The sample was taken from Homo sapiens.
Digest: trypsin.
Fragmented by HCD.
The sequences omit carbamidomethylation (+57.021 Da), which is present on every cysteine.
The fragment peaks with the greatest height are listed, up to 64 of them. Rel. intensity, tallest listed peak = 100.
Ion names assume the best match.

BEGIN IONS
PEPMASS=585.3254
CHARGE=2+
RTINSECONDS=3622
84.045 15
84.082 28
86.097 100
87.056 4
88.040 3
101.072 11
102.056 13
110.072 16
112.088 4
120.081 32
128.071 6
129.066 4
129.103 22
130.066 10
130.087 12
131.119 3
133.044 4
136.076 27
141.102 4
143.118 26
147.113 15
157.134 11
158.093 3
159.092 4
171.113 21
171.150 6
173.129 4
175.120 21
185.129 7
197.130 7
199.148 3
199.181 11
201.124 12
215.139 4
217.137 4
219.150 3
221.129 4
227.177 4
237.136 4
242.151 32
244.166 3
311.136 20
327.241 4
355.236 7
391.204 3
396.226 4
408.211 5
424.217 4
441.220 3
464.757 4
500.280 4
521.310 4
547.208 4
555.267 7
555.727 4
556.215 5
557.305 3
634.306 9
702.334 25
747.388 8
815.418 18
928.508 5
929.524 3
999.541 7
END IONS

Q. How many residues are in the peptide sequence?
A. Residue count: 10.

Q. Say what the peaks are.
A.
y(1) +R 175.120
y(3) +HE 441.220
y(4) +N 555.267
y(5) +F 702.334
y(6) +I 815.418
y(6)++ 408.211
y(7) +L 928.508
y(7)++ 464.757
y(8) +A 999.541
b(2) +GI 171.113
b(3) +A 242.151
b(4) +L 355.236
y(1)-NH3 158.093
a(2) 143.118
a(4) 327.241
internal-IA-CO 157.134
internal-IA 185.129
internal-LI-CO 199.181
internal-LI 227.177
Imm-E-H2O 84.045
Imm-L/I 86.097
Imm-N 87.056
Imm-E 102.056
Imm-H 110.072
Imm-R-NH3 112.088
Imm-F 120.081

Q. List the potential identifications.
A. GIALIFNHER - near certain

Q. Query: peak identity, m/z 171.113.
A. Peak m/z 171.113 -> b(2): the first 2 residues (GI), charge 1+.

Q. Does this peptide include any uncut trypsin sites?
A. No, none.

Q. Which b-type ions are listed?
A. b2, b3 and b4.

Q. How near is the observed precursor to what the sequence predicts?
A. +0.8 ppm, based on a calculated m/z of 585.3249.